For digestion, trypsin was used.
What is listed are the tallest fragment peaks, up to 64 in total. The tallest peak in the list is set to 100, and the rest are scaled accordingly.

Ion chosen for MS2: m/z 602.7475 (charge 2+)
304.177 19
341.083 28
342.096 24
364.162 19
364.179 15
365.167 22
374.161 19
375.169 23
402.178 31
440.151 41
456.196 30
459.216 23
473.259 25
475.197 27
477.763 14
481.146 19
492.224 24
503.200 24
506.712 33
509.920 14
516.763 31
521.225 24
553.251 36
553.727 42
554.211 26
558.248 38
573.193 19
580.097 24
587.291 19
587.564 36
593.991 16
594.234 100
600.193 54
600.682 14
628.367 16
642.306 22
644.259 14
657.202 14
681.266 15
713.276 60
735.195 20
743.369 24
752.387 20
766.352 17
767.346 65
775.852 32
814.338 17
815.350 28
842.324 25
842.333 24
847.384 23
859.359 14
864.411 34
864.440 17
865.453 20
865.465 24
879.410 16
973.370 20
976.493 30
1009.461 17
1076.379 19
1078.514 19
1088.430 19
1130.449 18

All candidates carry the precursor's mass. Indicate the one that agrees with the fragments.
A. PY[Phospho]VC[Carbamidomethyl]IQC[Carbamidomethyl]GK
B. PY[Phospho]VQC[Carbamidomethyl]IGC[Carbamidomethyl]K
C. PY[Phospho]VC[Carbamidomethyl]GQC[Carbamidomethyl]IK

A, namely PY[Phospho]VC[Carbamidomethyl]IQC[Carbamidomethyl]GK.

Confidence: 0.98
Peak identities: 364.16 y3, 492.22 y4, 864.41 y7, 440.15 b3, 600.19 b4, 713.28 b5, 475.20 y4-NH3, 847.38 y7-NH3, 594.23 precursor-NH3++